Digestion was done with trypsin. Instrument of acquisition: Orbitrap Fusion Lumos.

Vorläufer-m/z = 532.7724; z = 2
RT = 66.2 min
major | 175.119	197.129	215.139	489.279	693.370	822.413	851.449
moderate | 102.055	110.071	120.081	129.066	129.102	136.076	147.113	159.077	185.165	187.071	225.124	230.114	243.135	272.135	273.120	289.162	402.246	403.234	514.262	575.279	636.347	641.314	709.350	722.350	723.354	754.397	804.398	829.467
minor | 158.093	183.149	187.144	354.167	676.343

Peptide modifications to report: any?
No reportable modification.

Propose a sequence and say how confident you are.
EIEGFSLNR - 0.99

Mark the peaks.
102.055 a1; 120.081 immonium F; 158.093 y1-NH3; 159.077 int(EG-CO); 175.119 y1; 187.071 int(EG); 215.139 a2; 225.124 b2-H2O; 243.135 b2; 272.135 y2-NH3; 289.162 y2; 354.167 b3-H2O; 402.246 y3; 489.279 y4; 636.347 y5; 676.343 y6-NH3; 693.370 y6; 804.398 y7-H2O; 822.413 y7

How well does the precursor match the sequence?
Theoretical m/z = 532.7722, thus error = +0.4 ppm.

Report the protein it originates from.
3-hydroxyacyl-CoA dehydrogenase NAD binding domain-containing protein (g.22256, A0A1B6EMD7, Cuerna arida), residues 147 to 155 (other genes whose proteins hold it: 1).

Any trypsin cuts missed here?
No site was missed.